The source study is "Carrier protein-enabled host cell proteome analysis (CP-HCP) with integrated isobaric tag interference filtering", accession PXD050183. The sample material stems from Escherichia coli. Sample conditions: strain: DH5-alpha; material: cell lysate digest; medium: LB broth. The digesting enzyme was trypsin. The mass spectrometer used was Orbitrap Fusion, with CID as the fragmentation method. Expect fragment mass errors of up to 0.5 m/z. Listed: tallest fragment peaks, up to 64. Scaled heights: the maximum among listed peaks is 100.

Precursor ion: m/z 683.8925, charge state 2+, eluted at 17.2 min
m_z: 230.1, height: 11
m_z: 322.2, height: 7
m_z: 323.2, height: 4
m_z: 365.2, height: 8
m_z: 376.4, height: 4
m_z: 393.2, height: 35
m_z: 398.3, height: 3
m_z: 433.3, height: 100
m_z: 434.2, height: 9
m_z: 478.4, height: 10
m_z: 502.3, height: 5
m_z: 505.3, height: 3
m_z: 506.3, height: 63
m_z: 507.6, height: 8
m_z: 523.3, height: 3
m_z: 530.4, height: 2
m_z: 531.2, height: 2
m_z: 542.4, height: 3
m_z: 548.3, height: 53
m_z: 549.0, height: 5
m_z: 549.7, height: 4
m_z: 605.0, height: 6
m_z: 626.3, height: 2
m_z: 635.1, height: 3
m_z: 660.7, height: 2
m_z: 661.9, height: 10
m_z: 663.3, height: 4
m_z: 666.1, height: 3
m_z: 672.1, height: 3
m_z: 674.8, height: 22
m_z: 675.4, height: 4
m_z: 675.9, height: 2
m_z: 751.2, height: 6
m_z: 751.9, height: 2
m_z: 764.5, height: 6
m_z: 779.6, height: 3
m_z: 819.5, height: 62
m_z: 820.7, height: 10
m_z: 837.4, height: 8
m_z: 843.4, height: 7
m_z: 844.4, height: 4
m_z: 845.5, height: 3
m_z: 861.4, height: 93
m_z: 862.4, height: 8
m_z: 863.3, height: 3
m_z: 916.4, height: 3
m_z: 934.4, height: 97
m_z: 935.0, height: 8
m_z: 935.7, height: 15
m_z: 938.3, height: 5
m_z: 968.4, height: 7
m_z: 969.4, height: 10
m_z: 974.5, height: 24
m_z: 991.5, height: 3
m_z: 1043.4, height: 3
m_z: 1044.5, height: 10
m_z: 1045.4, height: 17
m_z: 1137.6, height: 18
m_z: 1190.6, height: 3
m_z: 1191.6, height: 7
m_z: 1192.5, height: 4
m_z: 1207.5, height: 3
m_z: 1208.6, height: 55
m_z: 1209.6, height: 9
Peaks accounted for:
mz,ion
376.4,y1+
433.3,y2+
548.3,y3+
663.3,y4+
764.5,y5+
861.4,y6+
974.5,y7+
393.2,b1+
506.3,b2+
819.5,b5+
934.4,b6+
991.5,b7+
530.4,y3-H2O+
843.4,y6-H2O+
916.4,b6-H2O+
365.2,a1+
478.4,a2+
674.8,p-H2O++
434.2,y2+ iso1
820.7,b5+ iso1
862.4,y6+ iso1
Best hit: (tmt)-YLPTDN(deam)GK(tmt) (confidence 0.99)
Molecular formula: C56[13C]8H101N11[15N]2O19
Calculated monoisotopic mass: 1365.7546 Da
Precursor mass error: +11.6 ppm
Bond coverage: 7 of 7
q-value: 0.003
Protein's organism: Escherichia coli
Residues whose order the peaks leave open: none